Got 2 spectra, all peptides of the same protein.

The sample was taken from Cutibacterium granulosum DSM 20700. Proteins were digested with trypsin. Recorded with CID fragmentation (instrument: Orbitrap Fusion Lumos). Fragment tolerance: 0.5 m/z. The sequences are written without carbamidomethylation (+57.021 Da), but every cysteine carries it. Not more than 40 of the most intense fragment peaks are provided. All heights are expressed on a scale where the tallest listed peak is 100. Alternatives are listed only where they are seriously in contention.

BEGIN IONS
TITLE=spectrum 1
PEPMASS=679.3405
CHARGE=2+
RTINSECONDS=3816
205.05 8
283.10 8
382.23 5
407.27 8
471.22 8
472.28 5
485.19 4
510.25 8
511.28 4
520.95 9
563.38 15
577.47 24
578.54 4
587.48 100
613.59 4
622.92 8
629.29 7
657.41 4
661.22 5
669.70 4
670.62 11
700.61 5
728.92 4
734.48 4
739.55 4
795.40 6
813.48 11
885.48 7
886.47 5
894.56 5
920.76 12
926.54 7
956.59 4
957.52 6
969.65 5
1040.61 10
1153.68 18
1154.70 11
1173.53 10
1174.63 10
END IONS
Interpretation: IAPGAHFTMGGLW
Confidence in the match: near certain, 99%
Lower-ranked matches: none close
Ions assigned:
y1	205.05
a5	382.23
y9^2	510.25
b11^2	520.95
y5	563.38
b12^2	577.47
y11^2	587.48
y12^2	622.92
p-18^2	670.62
b8	795.40
b9	926.54
b11	1040.61
b12	1153.68
b12+i	1154.70
y11	1173.53

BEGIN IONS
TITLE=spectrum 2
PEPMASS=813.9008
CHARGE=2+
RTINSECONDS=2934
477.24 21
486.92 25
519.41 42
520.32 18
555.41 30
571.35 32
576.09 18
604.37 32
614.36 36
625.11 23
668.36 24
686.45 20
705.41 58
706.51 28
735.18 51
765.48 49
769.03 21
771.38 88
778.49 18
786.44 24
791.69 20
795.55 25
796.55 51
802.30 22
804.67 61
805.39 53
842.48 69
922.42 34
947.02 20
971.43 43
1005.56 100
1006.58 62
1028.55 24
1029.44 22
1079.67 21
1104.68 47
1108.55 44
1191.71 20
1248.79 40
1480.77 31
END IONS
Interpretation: TGGYGSVYHWSTLAK
Confidence in the match: near certain, 99%
Lower-ranked matches: none close
Ions assigned:
y5	519.41
y5+i	520.32
b7-18	604.37
y11^2	625.11
y6	705.41
y6+i	706.51
y13^2	735.18
p-18^2	804.67
y7	842.48
b9	922.42
y8	1005.56
y8+i	1006.58
y9	1104.68
b10	1108.55
y10	1191.71
y11	1248.79
b14	1480.77

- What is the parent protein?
  Succinate dehydrogenase (sdhA, A0A9X5LTU8).

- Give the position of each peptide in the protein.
  TGGYGSVYHWSTLAK (239-253), IAPGAHFTMGGLW (409-421).

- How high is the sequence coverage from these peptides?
  The peptides cover 28 of the 650 residues, i.e. 4%.